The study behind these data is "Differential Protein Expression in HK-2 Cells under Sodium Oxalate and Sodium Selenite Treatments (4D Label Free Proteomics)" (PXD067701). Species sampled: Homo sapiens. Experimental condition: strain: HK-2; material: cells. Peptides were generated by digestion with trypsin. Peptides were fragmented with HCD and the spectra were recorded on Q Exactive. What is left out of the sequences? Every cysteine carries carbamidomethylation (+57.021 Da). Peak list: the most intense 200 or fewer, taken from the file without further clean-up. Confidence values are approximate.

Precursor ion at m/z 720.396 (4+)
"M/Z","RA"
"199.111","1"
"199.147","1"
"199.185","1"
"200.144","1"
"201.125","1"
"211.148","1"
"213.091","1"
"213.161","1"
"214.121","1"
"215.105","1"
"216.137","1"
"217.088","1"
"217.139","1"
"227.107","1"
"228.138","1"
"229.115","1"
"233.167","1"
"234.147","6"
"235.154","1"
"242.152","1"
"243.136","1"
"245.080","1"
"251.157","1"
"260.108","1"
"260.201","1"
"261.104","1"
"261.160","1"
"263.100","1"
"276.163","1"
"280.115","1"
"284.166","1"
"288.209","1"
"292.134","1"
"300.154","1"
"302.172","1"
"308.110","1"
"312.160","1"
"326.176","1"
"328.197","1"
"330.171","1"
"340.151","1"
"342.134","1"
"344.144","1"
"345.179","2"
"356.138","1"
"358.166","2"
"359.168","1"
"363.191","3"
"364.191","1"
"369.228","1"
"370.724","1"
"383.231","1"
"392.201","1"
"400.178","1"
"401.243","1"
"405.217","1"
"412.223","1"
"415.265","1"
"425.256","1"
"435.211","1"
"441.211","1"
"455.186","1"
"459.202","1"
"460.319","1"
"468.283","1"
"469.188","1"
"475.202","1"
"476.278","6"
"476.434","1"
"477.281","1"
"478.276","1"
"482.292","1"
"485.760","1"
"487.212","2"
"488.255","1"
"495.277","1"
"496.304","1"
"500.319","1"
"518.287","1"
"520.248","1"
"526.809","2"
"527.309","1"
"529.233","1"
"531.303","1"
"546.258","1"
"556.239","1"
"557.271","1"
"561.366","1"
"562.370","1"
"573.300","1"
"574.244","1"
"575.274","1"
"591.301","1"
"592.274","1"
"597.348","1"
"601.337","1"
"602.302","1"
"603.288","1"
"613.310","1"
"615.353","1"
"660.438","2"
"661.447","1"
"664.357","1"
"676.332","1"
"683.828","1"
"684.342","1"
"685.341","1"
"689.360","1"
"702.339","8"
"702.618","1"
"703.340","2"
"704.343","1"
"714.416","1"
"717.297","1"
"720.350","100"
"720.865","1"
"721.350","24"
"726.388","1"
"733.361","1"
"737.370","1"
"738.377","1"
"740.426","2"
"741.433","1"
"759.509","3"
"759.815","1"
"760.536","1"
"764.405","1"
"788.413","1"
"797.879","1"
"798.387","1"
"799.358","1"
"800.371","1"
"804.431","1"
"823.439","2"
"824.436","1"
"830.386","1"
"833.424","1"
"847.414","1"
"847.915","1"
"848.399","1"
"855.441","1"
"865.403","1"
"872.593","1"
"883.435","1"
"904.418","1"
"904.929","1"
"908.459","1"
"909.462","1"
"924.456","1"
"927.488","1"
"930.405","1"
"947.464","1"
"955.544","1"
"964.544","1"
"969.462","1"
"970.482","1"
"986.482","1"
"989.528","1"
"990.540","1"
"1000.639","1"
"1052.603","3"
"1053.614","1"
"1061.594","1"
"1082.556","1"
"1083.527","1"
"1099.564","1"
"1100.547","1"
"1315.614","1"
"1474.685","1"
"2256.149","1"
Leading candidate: LFLNEDDK[Carbamyl]PHNPMVNAGAIVVTSLIK (30%); else [Carbamyl]-LFLNEDDKPHNPMVNAGAIVVTSLIK (5%)
Same sequence; the site is what is uncertain.
Assigned peaks (top candidate):
233.167: a2
260.201: y2
261.160: b2
460.319: y4
561.366: y5
562.370: y5 M+1
603.288: b15^3
660.438: y6
661.447: y6 M+1
683.828: b11^2
759.509: y7
797.879: b13^2
798.387: b13^2 M+1
847.414: b14^2
847.915: b14^2 M+1
872.593: y8
1000.639: y10